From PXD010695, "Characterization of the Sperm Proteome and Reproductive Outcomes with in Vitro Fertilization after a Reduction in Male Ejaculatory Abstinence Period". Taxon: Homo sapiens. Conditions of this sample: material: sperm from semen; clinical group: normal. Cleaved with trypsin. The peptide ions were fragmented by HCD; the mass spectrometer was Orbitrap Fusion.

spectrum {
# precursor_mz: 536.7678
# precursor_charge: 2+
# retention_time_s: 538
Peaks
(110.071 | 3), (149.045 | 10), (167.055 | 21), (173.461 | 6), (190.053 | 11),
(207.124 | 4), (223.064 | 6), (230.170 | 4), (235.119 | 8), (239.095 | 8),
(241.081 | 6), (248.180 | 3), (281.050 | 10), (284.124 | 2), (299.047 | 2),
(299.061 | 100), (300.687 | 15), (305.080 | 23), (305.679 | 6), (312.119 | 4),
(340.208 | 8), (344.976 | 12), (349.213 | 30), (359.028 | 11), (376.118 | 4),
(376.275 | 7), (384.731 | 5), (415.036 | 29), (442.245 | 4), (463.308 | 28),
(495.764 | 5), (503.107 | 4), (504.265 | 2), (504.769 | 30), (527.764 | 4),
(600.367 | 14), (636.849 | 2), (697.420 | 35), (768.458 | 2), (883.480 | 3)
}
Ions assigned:
376.275  y1
463.308  y2
600.367  y3
697.420  y4
349.213  y4++
768.458  y5
384.731  y5++
883.480  y6
442.245  y6++
190.053  b1
305.080  b2
376.118  b3
340.208  y4-H2O++
241.081  b2-CH4SO
312.119  b3-CH4SO
504.769  p-CH4SO++
527.764  p-H2O++
284.124  internal DAP
110.071  imm(H)
230.170  cleaved tag
Best candidate: [+42.0106]-M[+15.9949]DAPHSK[+229.1629]
P(correct): 0.99
PTMs: acetylation on the N-terminus, oxidation on M1 and a TMT 6/10/11-plex tag on K7
Calculated monoisotopic mass: 1071.5222 Da
Mass error: -1.1 ppm
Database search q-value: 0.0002
From protein: F-box only protein 6 (FBXO6, Q9NRD1)
Protein's organism: Homo sapiens
Neutral mass: 1071.521 Da